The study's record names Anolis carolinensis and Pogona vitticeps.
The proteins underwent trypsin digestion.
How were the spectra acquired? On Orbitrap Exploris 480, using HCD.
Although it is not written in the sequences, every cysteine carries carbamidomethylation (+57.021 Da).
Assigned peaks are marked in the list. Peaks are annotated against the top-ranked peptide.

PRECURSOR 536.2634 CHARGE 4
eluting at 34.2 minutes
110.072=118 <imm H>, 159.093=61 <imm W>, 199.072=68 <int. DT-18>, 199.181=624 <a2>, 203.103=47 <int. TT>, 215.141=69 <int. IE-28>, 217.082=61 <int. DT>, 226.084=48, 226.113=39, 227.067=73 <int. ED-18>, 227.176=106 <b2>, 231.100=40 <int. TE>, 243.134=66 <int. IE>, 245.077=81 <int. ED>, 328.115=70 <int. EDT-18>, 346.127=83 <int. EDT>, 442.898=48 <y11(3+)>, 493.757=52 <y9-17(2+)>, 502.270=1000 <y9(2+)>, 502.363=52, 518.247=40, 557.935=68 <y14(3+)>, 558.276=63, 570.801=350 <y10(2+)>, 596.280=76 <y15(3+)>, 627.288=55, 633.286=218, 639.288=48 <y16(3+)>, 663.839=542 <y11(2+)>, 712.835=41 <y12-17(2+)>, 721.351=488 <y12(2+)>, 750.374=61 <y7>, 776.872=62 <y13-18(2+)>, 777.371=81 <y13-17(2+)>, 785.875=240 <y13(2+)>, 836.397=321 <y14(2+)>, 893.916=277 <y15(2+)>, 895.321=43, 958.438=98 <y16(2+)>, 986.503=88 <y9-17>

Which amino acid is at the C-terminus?
R, arginine.

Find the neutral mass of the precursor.
Neutral mass: 2141.024 Da; formula: (m/z − 1.00728) × 4.

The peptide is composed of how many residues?
18 residues in total.

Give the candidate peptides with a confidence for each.
LIEDTEDWHPRTGTTQSR
Reliability: confident

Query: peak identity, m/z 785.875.
The peak at m/z 785.875 is y13(2+): the last 13 residues (EDWHPRTGTTQSR), charge 2+.

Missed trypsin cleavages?
Uncut after R11; total 1.